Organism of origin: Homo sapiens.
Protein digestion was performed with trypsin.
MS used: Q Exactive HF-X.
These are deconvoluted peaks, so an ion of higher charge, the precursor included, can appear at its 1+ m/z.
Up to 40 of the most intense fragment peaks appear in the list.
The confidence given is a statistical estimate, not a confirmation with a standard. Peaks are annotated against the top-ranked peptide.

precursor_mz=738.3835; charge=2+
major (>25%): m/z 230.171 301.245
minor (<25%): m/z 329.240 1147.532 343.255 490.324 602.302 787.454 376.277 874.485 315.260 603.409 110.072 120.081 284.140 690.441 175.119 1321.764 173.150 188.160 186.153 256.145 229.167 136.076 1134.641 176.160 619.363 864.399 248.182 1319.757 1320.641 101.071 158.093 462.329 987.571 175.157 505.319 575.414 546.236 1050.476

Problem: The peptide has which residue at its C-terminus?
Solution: Arginine, R.

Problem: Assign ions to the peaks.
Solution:
175.12 → y(1)
602.30 → y(5)
864.40 → y(7)
1050.48 → y(8)
1147.53 → y(9)
329.24 → b(1)
158.09 → y(1)-17
301.25 → a(1)
546.24 → internal-PWFD
101.07 → imm(Q)
120.08 → imm(F)
230.17 → cleaved tag

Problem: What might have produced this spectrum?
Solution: [+229.1629]-VPWFDQQNGR
Confidence: near certain, 99%

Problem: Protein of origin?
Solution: Histone H1.10 (H1-10, Q92522), residues 77 to 86.

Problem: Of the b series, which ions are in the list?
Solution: b1.

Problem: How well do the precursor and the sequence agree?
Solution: Since the calculated m/z is 738.3833, the error works out to +0.3 ppm.

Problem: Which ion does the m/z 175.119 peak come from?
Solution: You are looking at y(1) at m/z 175.119, which corresponds to the last residue (R), charge 1+.